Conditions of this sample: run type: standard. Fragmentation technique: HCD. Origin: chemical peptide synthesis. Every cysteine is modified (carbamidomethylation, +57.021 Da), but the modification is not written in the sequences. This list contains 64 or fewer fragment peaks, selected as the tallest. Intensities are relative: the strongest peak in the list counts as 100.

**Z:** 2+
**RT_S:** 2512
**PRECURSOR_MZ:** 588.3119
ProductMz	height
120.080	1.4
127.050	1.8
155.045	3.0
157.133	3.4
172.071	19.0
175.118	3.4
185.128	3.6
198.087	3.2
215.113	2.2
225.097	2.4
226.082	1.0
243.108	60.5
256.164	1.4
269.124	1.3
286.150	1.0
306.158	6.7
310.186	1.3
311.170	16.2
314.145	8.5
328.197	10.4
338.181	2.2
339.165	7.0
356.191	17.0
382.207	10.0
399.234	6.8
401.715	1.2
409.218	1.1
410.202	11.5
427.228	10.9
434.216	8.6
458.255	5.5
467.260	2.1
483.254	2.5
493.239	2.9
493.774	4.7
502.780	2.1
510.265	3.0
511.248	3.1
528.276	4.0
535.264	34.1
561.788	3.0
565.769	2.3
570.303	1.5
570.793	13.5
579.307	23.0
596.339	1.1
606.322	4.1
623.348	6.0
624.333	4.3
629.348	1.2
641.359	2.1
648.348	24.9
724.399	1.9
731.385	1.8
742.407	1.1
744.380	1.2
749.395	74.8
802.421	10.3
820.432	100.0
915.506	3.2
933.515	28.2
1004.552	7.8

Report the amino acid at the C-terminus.
Arginine, i.e. R.

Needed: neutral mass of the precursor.
1174.609 Da = 2 × (m/z − 1.00728).

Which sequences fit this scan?
GNALATLTQMR
Estimated probability: 0.99

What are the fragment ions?
820.432 y7; 749.395 y6; 243.108 b3; 535.264 y4; 933.515 y8; 648.348 y5; 579.307 prec-H2O(2+); 172.071 b2; 356.191 b4; 410.202 b5-NH3; 427.228 b5; 328.197 a4; 802.421 y7-H2O; 434.216 y3; 1004.552 y9; 339.165 b4-NH3; 399.234 a5; 306.158 y2; 623.348 b7-H2O; 458.255 y8-H2O(2+); 493.774 y9-H2O(2+); 624.333 b7-NH3; 528.276 b6; 185.128 internal AL; 175.118 y1; 157.133 internal AL-CO; 915.506 y8-H2O; 511.248 b6-NH3; 155.045 b2-NH3; 510.265 b6-H2O; 225.097 b3-H2O; 215.113 a3; 338.181 b4-H2O; 502.780 y9(2+); 641.359 b7; 467.260 y8(2+); 724.399 b8-H2O; 731.385 y6-H2O; 256.164 internal ALA; 401.715 y7-H2O(2+); 742.407 b8; 409.218 b5-H2O; 226.082 b3-NH3

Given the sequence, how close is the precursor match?
m/z (calc) = 588.3137; error = -3.1 ppm.